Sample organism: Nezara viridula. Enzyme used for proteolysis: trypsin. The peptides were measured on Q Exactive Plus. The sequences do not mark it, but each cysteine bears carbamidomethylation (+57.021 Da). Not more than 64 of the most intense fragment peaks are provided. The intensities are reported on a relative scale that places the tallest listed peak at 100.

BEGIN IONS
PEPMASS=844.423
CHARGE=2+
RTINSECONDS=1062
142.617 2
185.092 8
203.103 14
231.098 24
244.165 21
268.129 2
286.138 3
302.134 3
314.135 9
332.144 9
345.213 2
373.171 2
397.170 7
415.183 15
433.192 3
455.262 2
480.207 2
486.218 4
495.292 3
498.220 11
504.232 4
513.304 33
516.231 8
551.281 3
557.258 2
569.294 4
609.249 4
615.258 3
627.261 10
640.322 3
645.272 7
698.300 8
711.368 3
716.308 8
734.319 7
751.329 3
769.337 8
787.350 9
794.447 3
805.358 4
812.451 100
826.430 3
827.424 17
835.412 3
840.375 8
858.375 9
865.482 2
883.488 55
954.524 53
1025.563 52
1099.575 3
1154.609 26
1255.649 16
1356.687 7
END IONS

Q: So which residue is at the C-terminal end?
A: Lysine (K)

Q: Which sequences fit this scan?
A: TETTTEAAAPTTPATPK
Confidence in the match: near certain
Other contenders: n/a

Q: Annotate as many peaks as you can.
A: [(203.103, "a2"), (231.098, "b2"), (244.165, "y2"), (302.134, "internal TEA"), (314.135, "b3-H2O"), (332.144, "b3"), (345.213, "y3"), (373.171, "internal TEAA"), (415.183, "b4-H2O"), (433.192, "b4"), (495.292, "y5-H2O"), (513.304, "y5"), (516.231, "b5-H2O"), (569.294, "y12-NH3 2+"), (645.272, "b6-H2O"), (716.308, "b7-H2O"), (734.319, "b7"), (787.350, "b8-H2O"), (794.447, "y8-H2O"), (805.358, "b8"), (812.451, "y8"), (835.412, "p-H2O 2+"), (858.375, "b9-H2O"), (865.482, "y9-H2O"), (883.488, "y9"), (954.524, "y10"), (1025.563, "y11"), (1154.609, "y12"), (1255.649, "y13"), (1356.687, "y14")]

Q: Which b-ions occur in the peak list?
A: b2, b3, b4, b7 and b8.

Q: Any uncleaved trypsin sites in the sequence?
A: No missed sites.

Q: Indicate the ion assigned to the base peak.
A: The ion observed at m/z 812.451 is y8. It represents the last 8 residues (PTTPATPK), charge 1+.

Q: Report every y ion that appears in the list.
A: y2, y3, y5, y8, y9, y10, y11, y12, y13 and y14.